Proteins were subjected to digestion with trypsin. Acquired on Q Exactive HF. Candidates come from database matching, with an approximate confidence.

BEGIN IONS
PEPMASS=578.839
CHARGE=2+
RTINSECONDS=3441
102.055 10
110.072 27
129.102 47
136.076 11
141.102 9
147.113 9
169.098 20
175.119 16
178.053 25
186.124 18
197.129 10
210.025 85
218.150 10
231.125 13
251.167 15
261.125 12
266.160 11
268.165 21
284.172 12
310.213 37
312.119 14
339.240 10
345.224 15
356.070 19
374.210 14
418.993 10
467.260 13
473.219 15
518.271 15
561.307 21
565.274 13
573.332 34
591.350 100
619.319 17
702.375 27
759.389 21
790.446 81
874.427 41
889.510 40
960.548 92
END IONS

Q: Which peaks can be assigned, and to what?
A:
- 147.113: y1 +K
- 218.150: y2 +A
- 591.350: y5 +PYI
- 790.446: y7 +AQ
- 889.510: y8 +V
- 960.548: y9 +A
- 197.129: b2 +VP
- 268.165: b3 +A
- 129.102: y1-H2O
- 702.375: y6-NH3
- 374.210: internal PYI
- 467.260: internal PAVAQ
- 136.076: Y immonium

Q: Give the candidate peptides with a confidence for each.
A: VPAVAQPYIAK
Confidence: 99%

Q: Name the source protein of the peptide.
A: Uncharacterized protein (CHLRE_09g405500v5, A0A2K3DF70), residues 40 to 50.